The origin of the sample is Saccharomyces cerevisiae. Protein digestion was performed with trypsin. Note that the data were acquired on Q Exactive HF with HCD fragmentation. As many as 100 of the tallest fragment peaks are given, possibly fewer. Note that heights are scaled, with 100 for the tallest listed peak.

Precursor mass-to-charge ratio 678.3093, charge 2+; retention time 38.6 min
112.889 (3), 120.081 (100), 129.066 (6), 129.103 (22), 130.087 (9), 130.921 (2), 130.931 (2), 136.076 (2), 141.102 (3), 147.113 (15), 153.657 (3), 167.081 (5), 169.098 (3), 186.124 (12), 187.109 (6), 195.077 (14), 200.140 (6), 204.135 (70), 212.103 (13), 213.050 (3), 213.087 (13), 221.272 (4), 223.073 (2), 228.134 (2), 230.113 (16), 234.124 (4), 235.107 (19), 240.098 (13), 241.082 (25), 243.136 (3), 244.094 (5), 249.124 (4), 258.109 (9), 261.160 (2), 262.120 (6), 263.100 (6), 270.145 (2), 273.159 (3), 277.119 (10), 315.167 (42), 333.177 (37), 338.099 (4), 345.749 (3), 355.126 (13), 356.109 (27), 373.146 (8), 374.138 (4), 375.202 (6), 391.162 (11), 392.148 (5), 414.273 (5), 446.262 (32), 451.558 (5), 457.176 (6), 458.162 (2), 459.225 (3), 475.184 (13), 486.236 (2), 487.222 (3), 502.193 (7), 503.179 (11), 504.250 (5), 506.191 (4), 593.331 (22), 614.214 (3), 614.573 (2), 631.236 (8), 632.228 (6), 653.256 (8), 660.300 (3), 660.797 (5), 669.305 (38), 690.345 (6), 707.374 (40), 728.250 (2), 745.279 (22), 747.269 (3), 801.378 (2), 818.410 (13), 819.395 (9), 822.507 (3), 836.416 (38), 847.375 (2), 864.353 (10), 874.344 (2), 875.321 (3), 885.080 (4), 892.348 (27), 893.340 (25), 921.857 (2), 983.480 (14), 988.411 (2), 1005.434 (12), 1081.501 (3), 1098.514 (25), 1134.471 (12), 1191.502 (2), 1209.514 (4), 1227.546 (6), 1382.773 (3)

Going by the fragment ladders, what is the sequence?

Precursor record: m/z 678.3093 | charge 2+ | neutral mass 1354.604 Da.

y series from the C-terminal end, starting value H2O + H+ (19.018):
y1 147.113: +128.095 = K
y2 204.135: +57.022 = G
y3 333.177: +129.042 = E
y4 446.262: +113.085 = L/I
y5 593.331: +147.069 = F
y6 707.374: +114.043 = N
y7 836.416: +129.042 = E
y8 983.480: +147.064 = F
y9 1098.514: +115.034 = D
y10 1227.546: +129.032 = E
Gap from the last y ion to MH+: 128.07 = Q

b series from the N-terminal end, starting value H+ (1.007):
b2 258.109: +257.102 = possibly A + W, or C(+57.02) + P, or E + Q (order not shown)
b? 1209.514: +951.405 = residues left unassigned
From the end of the b ladder to the whole peptide (MH+, less water): 128.09 = K

The spectrum matches QEDFENFLEGK, whose calculated mass is 1354.604 Da. The ladders do not distinguish L from I.

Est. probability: 0.99
Assignments: 120.081 -> Imm-F | 129.103 -> y1-H2O+ | 130.087 -> y1-NH3+ | 147.113 -> y1+ | 186.124 -> y2-H2O+ | 187.109 -> y2-NH3+ | 204.135 -> y2+ | 230.113 -> a2+ | 234.124 -> internal NF-CO | 240.098 -> b2-H2O+ | 241.082 -> b2-NH3+ | 243.136 -> internal LE | 244.094 -> internal EN | 249.124 -> internal FE-CO | 258.109 -> b2+ | 261.160 -> internal FL | 262.120 -> internal NF | 277.119 -> internal FE | 315.167 -> y3-H2O+ | 333.177 -> y3+ | 355.126 -> b3-H2O+ | 356.109 -> b3-NH3+ | 374.138 -> internal EDF-H2O | 375.202 -> internal NFL | 391.162 -> internal FEN | 392.148 -> internal EDF | 446.262 -> y4+ | 502.193 -> b4-H2O+ | 503.179 -> b4-NH3+ | 504.250 -> internal ENFL | 506.191 -> internal DFEN | 593.331 -> y5+ | 631.236 -> b5-H2O+ | 669.305 -> precursor-H2O++ | 690.345 -> y6-NH3+ | 707.374 -> y6+ | 745.279 -> b6-H2O+ | 818.410 -> y7-H2O+ | 819.395 -> y7-NH3+ | 836.416 -> y7+ | 892.348 -> b7-H2O+ | 893.340 -> b7-NH3+ | 983.480 -> y8+ | 1005.434 -> b8-H2O+ | 1098.514 -> y9+ | 1134.471 -> b9-H2O+ | 1191.502 -> b10-H2O+ | 1209.514 -> b10+ | 1227.546 -> y10+